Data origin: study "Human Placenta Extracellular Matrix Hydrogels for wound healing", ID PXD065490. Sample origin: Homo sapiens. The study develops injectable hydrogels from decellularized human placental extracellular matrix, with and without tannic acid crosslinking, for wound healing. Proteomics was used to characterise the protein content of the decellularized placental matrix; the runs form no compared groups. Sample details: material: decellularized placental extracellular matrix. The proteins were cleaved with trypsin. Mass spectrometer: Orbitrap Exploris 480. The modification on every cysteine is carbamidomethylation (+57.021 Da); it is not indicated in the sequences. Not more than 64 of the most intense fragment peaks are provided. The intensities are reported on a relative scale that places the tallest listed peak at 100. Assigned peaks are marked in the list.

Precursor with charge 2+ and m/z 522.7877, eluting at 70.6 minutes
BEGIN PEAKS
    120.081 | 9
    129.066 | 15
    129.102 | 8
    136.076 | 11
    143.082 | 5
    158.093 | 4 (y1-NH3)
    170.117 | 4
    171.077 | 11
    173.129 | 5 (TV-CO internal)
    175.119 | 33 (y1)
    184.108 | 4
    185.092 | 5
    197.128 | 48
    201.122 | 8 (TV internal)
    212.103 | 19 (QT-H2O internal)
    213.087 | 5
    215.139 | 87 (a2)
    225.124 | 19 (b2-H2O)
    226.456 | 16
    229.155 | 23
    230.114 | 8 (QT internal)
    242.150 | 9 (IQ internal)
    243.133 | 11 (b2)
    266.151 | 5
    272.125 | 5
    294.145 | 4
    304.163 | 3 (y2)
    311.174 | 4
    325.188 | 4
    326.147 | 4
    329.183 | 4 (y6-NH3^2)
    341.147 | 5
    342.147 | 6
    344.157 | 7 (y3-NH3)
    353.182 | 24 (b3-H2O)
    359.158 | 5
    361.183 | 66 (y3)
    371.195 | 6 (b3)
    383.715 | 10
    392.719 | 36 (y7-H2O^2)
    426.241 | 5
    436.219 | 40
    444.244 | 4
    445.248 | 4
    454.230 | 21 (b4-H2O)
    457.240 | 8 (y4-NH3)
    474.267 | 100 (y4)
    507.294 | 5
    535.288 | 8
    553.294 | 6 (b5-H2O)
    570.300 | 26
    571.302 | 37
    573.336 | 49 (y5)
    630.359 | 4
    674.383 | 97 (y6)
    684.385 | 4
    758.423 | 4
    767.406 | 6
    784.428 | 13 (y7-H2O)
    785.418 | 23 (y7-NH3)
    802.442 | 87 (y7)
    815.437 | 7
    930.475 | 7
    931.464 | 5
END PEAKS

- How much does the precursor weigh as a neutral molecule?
  Multiplying (m/z − 1.00728) by 2 gives a neutral mass of 1043.561 Da.

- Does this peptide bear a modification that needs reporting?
  No modification to report.

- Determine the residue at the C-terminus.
  Arginine, symbol R.

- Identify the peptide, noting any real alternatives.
  EIQTVIGER (prob. 99%)

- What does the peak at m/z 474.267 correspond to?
  m/z 474.267: y4, the last 4 residues (IGER), charge 1+.

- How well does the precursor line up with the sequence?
  Error in ppm: -0.3 (calculated m/z 522.7878).